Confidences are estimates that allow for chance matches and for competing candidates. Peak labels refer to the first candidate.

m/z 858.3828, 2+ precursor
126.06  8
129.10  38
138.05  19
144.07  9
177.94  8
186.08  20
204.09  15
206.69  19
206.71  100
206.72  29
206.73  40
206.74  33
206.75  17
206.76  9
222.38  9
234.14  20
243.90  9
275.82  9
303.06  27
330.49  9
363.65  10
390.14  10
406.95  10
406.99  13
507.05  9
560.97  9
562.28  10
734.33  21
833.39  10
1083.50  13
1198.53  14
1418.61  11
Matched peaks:
- y1-H2O, 129.10
- y7, 734.33
- y2, 234.14
- y11, 1198.53
- y10, 1083.50
- b14-CH4SO, 1418.61
- y8, 833.39
- y5, 562.28
- b4, 390.14
Best candidate: GM(ox)GQKDSYVGDEAQSK
Conf.: 0.90
PTMs: oxidation on M2
Formula: C69H110N20O29S
Monoisotopic mass: 1714.7468 Da
Precursor mass error: +2.5 ppm
Bond coverage: 7 of 15
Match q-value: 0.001
Measured neutral mass: 1714.751 Da
Specificity: one end was not made by the enzyme

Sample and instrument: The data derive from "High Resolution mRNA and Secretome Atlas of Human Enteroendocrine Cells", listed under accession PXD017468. The biological material was derived from Homo sapiens. Recorded for this sample: material: organoid conditioned medium; treatment: forskolin; dose: 10 µM; time: 24 h secretion after 5 days differentiation; extract: 10 kDa filtrate, endogenous peptides. The digest was prepared with trypsin. Instrument used: Q Exactive HF. Fragmentation used: HCD.